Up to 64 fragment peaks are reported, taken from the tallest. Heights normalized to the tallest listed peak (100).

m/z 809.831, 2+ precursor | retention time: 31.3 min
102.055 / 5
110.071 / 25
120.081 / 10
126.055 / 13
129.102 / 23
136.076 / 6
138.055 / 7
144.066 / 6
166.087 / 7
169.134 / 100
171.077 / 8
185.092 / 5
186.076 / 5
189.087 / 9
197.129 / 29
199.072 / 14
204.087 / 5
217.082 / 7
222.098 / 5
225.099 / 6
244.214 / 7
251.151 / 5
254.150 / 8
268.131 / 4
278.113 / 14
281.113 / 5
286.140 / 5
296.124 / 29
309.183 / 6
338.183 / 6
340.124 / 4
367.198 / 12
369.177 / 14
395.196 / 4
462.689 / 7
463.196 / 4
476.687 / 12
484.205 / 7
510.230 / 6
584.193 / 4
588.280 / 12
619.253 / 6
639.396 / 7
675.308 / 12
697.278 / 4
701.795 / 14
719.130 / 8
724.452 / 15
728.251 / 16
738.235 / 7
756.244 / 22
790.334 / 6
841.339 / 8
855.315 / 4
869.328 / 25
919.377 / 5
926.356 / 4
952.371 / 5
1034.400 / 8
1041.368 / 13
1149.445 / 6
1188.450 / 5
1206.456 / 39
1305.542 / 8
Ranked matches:
  ESPVGDDEDSHLGDF (99%)
Modifications: none | Chemical formula: C67H95N17O30 | Monoisotopic mass: 1617.6431 Da | Matched intensity: 38% | Backbone bonds with an ion: 11 of 14 | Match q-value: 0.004 | From protein: Uncharacterized protein LOC103515598 (LOC103515598, A0A1S4EJ95) | Position in protein: 192-206 | Protein's organism: Diaphorina citri | Observed mass: 1617.647 Da
Assigned peaks:
102.055 / 5 a(1)+
110.071 / 25 immonium H
120.081 / 10 immonium F
126.055 / 13 unknown
129.102 / 23 unknown
136.076 / 6 unknown
138.055 / 7 unknown
144.066 / 6 unknown
166.087 / 7 y(1)+
169.134 / 100 unknown
171.077 / 8 unknown
185.092 / 5 unknown
186.076 / 5 unknown
189.087 / 9 a(2)+
197.129 / 29 unknown
199.072 / 14 b(2)-H2O+
204.087 / 5 unknown
217.082 / 7 b(2)+
222.098 / 5 unknown
225.099 / 6 unknown
244.214 / 7 unknown
251.151 / 5 unknown
254.150 / 8 PVG internal
268.131 / 4 unknown
278.113 / 14 unknown
281.113 / 5 y(2)+
286.140 / 5 a(3)+
296.124 / 29 b(3)-H2O+
309.183 / 6 unknown
338.183 / 6 SHL internal
340.124 / 4 DSH internal
367.198 / 12 unknown
369.177 / 14 PVGD internal
395.196 / 4 b(4)-H2O+
462.689 / 7 unknown
463.196 / 4 unknown
476.687 / 12 unknown
484.205 / 7 PVGDD internal
510.230 / 6 unknown
584.193 / 4 unknown
588.280 / 12 y(5)+
619.253 / 6 unknown
639.396 / 7 unknown
675.308 / 12 y(6)+
697.278 / 4 unknown
701.795 / 14 y(13)++
719.130 / 8 unknown
724.452 / 15 unknown
728.251 / 16 unknown
738.235 / 7 unknown
756.244 / 22 unknown
790.334 / 6 y(7)+
841.339 / 8 unknown
855.315 / 4 unknown
869.328 / 25 unknown
919.377 / 5 y(8)+
926.356 / 4 unknown
952.371 / 5 unknown
1034.400 / 8 y(9)+
1041.368 / 13 unknown
1149.445 / 6 y(10)+
1188.450 / 5 y(11)-H2O+
1206.456 / 39 y(11)+
1305.542 / 8 y(12)+

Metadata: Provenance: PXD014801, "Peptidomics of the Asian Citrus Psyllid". The sample under study is from Diaphorina citri. Peptides extracted with phenol, chloroform/methanol or TCA/acetone methods, separated by centrifugal ultrafiltration, desalted, and analysed by high-resolution LC-MS/MS on an Orbitrap Fusion Lumos. The samples were not digested with a protease. Data acquired on Orbitrap Fusion Lumos.